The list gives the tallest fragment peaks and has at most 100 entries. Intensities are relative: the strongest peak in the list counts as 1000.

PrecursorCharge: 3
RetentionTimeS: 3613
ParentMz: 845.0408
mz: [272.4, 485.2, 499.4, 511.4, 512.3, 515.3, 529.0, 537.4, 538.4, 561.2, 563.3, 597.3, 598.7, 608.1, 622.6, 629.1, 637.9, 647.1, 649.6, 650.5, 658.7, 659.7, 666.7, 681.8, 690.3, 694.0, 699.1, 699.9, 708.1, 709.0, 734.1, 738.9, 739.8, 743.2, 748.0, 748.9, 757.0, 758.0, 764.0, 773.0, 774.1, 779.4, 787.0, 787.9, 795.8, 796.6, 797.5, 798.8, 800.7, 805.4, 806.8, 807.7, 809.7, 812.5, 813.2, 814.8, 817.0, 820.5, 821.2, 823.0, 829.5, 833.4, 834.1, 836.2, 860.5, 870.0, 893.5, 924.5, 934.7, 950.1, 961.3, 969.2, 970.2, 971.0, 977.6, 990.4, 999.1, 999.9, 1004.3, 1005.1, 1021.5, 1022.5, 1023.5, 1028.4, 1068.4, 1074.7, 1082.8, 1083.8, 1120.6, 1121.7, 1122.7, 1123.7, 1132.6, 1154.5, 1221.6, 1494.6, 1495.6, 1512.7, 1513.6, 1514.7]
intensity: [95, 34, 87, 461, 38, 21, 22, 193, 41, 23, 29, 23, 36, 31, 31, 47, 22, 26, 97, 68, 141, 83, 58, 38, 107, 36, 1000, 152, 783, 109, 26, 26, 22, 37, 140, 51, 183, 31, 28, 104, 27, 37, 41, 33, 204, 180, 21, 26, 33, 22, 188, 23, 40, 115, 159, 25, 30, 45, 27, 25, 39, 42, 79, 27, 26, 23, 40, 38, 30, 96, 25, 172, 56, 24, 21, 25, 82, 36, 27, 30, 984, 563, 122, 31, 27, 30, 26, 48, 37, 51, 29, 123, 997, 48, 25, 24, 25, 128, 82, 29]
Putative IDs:
1) RS[Phospho]DSAPPS[Phospho]PVSATVPEEEPPAPR (0.60)
2) RSDS[Phospho]APPS[Phospho]PVSATVPEEEPPAPR (0.40)
Protein's organism: Mus musculus | Neutral mass: 2532.101 Da
Ion assignments for the first candidate: y2 (272.4), b5-H3PO4 (499.4), y9++ (511.4), b10-H3PO4++ (529.0), y5 (537.4), y5 isotope (538.4), b5 (597.3), b13-H3PO4++ (658.7), y13++ (690.3), b14-H3PO4++ (708.1), b14-H2O++ (748.0), b14++ (757.0), b15++ (805.4), p-H3PO4+++ (812.5), y16-H3PO4++ (823.0), b8-H3PO4 (860.5), b16++ (870.0), y8 (924.5), b18-H3PO4++ (950.1), y18++ (969.2), b18++ or y20-H3PO4++ (999.1), y9 (1021.5), y9 isotope (1022.5), b21-H3PO4++ (1082.8), y10 (1120.6), b10 (1154.5), y11 (1221.6), b14 (1512.7), b14 isotope (1513.6)

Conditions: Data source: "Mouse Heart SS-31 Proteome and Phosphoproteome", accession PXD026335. Source organism: Mus musculus. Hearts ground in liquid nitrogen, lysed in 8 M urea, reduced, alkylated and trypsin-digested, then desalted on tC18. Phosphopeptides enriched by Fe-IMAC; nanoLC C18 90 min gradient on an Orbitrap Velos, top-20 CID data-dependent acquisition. The sample: material: heart; extract: phosphopeptide enrichment (Fe-IMAC); method: LTQ Orbitrap Velos, CID ion trap MS/MS. Digestion of the proteins employed trypsin. The data were collected using CID fragmentation. MS2 resolution: low (0.5 m/z tolerance).